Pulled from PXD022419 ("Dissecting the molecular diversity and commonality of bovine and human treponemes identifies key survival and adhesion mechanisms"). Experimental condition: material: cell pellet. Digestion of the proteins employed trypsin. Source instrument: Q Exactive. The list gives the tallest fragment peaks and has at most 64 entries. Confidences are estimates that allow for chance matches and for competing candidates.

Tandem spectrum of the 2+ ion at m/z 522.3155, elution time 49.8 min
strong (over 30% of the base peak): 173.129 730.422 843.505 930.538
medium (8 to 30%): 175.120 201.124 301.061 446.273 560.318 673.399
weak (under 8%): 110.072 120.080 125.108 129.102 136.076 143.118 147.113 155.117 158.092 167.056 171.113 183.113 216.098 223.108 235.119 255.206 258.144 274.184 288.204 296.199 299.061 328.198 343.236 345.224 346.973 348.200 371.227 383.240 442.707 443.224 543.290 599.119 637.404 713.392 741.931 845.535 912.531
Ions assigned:
y7	730.422
y8	843.505
y9	930.538
a2	173.129
y5	560.318
b2	201.124
y1	175.120
y6	673.399
y4	446.273
LG internal	171.113
LG-CO internal	143.118
y3	345.224
SLG internal	258.144
b2-H2O	183.113
y5-NH3	543.290
y7-NH3	713.392
NT internal	216.098
y9-H2O	912.531
y2	288.204
y3-NH3	328.198
a4	343.236
b4	371.227
b3-H2O	296.199
y1-NH3	158.092
What it could be: {"LSLGLNTGIR": "99%"}
Error: +2.8 ppm
Matched intensity: 85%
Backbone bonds with an ion: 9 of 9
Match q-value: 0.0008
From protein: Uncharacterized protein (HMPREF9195_00511, A0AA87TFP7)
Protein positions: 151-160
Measured neutral mass: 1042.616 Da
Order taken from the database: none